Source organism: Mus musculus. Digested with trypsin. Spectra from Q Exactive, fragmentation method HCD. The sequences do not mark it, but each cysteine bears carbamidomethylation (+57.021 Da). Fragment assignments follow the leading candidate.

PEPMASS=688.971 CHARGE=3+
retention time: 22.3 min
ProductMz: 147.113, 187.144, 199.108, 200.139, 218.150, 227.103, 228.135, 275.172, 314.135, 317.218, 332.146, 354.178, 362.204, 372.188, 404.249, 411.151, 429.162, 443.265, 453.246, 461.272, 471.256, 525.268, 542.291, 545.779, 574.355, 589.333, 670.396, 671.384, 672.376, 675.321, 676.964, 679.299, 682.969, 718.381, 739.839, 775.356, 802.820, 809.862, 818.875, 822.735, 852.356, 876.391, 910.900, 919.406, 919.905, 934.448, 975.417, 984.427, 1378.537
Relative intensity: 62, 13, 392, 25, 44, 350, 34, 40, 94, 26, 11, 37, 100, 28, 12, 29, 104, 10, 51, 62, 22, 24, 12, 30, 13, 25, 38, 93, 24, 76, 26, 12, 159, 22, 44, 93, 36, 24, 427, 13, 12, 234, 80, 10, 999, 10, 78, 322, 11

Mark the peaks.
- 147.113: y1 +K
- 218.150: y2 +A
- 275.172: y3 +G
- 362.204: y4 +S
- 461.272: y5 +V
- 589.333: y6 +Q
- 718.381: y7 +E
- 934.448: y9 +SE
- 545.779: y10 2+ +R
- 675.321: y13 2+ +GSD
- 739.839: y14 2+ +E
- 775.356: y15 2+ +A
- 818.875: y16 2+ +S
- 876.391: y17 2+ +N(+0.98)
- 919.905: y18 2+ +S
- 984.427: y19 2+ +E
- 227.103: b2 +PE
- 314.135: b3 +S
- 429.162: b4 +N(+0.98)
- 802.820: b15 2+
- 852.356: b16 2+ +V
- 200.139: y2-H2O
- 443.265: y5-H2O
- 809.862: y16-H2O 2+
- 910.900: y18-H2O 2+
- 975.417: y19-H2O 2+
- 411.151: b4-H2O
- 199.108: a2
- 682.969: p-H2O 3+
- 228.135: int. QV
- 372.188: int. QVSG

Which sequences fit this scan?
PESN(+0.98)SAEGSDRSEEQVSGAK
Confidence: 99%
Other contenders: none

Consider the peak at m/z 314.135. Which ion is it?
mz=314.135; ion=b3; description=the first 3 residues (PES), charge 1+

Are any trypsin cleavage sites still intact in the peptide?
Yes; the enzyme missed 1, after R11.